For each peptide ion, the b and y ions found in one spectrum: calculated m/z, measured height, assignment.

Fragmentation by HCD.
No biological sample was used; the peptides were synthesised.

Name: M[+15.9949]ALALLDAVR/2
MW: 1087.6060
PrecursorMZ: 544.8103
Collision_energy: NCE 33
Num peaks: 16
175.119 232 y1
219.080 626 b2
274.187 37 y2
332.164 582 b3
343.713 8 y6(2+)
345.224 212 y3
379.232 20 y7(2+)
403.201 155 b4
460.251 180 y4
516.285 34 b5
573.336 430 y5
629.369 10 b6
686.420 511 y6
757.457 999 y7
870.541 510 y8
941.578 113 y9

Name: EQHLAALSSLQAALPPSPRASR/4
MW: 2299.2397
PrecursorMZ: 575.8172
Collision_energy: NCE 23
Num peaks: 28
175.119 30 y1
289.831 49 y8(3+)
382.208 23 b7(2+)
417.570 111 y12(3+)
425.725 17 b8(2+)
434.243 562 y8(2+)
455.265 39 y13(3+)
469.241 59 b9(2+)
484.276 17 y14(3+)
490.785 228 y9(2+)
525.783 75 b10(2+)
526.304 681 y10(2+)
561.823 999 y11(2+)
579.289 30 b5
589.812 162 b11(2+)
625.330 163 b12(2+)
625.852 848 y12(2+)
650.326 47 b6
660.849 85 b13(2+)
682.394 62 y13(2+)
717.391 21 b14(2+)
725.910 24 y14(2+)
763.410 117 b7
769.426 21 y15(2+)
770.427 41 y7
850.442 58 b8
937.474 75 b9
1050.558 26 b10

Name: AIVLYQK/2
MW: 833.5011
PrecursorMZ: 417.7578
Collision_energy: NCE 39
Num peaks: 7
147.113 364 y1
185.128 999 b2
275.171 580 y2
284.197 94 b3
438.235 882 y3
551.319 465 y4
650.387 309 y5

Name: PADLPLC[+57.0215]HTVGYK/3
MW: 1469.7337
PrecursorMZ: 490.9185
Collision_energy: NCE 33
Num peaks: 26
147.113 198 y1
169.097 209 b2
284.124 426 b3
310.176 69 y2
352.690 75 y6(2+)
367.198 165 y3
397.208 301 b4
432.705 93 y7(2+)
452.721 44 b8(2+)
466.266 134 y4
489.247 78 y8(2+)
494.261 135 b5
503.245 61 b9(2+)
537.774 999 y9(2+)
567.314 200 y5
581.290 43 b11(2+)
594.316 210 y10(2+)
607.345 56 b6
651.829 62 y11(2+)
687.348 130 y12(2+)
704.373 215 y6
767.376 28 b7
864.403 252 y7
977.487 121 y8
1074.540 262 y9
1187.624 10 y10

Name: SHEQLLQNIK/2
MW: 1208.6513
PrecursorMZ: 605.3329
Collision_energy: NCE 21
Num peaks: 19
147.113 144 y1
225.098 870 b2
260.197 49 y2
354.141 300 b3
374.240 124 y3
475.738 66 b8(2+)
482.199 171 b4
502.298 196 y4
532.280 62 b9(2+)
561.817 177 y9(2+)
595.283 253 b5
615.382 303 y5
708.367 171 b6
728.466 165 y6
836.426 138 b7
856.525 329 y7
950.469 116 b8
985.568 999 y8
1063.553 176 b9

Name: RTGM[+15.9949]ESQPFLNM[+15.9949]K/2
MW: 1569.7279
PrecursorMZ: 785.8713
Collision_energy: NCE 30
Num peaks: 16
147.113 254 y1
294.148 400 y2
408.191 439 y3
452.203 159 b8(2+)
521.275 165 y4
525.737 158 b9(2+)
582.279 72 b10(2+)
591.255 70 b5
639.301 111 b11(2+)
678.288 152 b6
712.818 98 b12(2+)
765.396 487 y6
806.346 999 b7
1050.467 407 b9
1163.551 563 b10
1277.594 343 b11

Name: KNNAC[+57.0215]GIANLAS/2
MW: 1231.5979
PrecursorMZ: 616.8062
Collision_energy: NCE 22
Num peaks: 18
106.050 34 y1
177.087 145 y2
290.171 43 y3
404.214 27 y4
428.225 40 b4
472.224 262 b9(2+)
475.251 80 y5
528.766 999 b10(2+)
564.285 491 b11(2+)
588.256 57 b5
645.357 26 y7
758.361 265 b7
805.387 44 y8
829.398 147 b8
876.424 39 y9
943.441 308 b9
990.467 15 y10
1056.526 272 b10

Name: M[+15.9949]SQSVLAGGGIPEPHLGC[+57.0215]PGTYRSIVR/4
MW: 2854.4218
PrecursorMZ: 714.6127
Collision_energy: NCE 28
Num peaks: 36
175.119 30 y1
235.075 103 b2
363.133 197 b3
450.165 74 b4
505.933 11 y13(3+)
538.284 261 y14(3+)
549.234 62 b5
581.298 14 y15(3+)
613.649 420 y16(3+)
633.325 59 y11(2+)
651.344 46 y17(3+)
662.318 55 b6
670.351 26 y18(3+)
689.358 82 y19(3+)
689.867 61 y12(2+)
708.365 324 y20(3+)
732.044 258 y21(3+)
733.355 77 b7
758.396 29 y13(2+)
769.739 255 y22(3+)
790.376 26 b8
802.762 31 y23(3+)
806.922 238 y14(2+)
831.773 42 y24(3+)
871.444 33 y15(2+)
874.459 18 y25(3+)
903.469 12 y26(3+)
904.419 61 b10
904.427 61 b18(2+)
919.970 999 y16(2+)
1005.023 29 y18(2+)
1017.503 24 b11
1033.534 38 y19(2+)
1062.044 128 y20(2+)
1097.563 98 y21(2+)
1154.105 33 y22(2+)